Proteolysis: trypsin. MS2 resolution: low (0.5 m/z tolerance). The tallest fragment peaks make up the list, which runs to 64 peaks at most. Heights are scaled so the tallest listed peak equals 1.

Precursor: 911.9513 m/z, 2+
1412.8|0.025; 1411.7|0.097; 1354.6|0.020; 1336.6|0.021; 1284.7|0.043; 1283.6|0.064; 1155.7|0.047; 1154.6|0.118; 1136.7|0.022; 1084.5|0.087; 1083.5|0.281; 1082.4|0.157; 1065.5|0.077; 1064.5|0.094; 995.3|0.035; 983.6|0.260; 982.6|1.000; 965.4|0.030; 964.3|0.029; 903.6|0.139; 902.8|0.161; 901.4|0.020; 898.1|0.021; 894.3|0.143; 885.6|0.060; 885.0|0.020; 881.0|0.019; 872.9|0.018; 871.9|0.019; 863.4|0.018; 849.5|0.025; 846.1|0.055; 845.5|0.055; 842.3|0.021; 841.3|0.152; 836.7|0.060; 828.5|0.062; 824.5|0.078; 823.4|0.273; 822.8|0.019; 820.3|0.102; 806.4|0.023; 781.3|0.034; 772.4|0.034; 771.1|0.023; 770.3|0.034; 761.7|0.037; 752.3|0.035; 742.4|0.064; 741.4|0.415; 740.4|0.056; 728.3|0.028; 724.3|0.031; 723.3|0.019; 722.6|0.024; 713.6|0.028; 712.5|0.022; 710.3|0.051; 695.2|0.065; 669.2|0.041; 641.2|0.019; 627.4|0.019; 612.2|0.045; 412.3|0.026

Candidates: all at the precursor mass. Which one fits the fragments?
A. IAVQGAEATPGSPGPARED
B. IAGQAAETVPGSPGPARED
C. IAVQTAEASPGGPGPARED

Select A (IAVQGAEATPGSPGPARED).

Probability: 99%
Peak labels: b4 412.3 | a8 712.5 | y7-NH3 724.3 | b8 740.4 | y7 741.4 | y7+i 742.4 | y17^2 820.3 | b9-H2O 823.4 | y8 828.5 | b9 841.3 | b9+i 842.3 | y9 885.6 | parent-H2O^2 902.8 | y10 982.6 | y10+i 983.6 | b12-H2O 1064.5 | b12 1082.4 | y11 1083.5 | y11+i 1084.5 | y12-H2O 1136.7 | y12 1154.6 | y12+i 1155.7 | y13 1283.6 | y13+i 1284.7 | y14-H2O 1336.6 | y15 1411.7 | y15+i 1412.8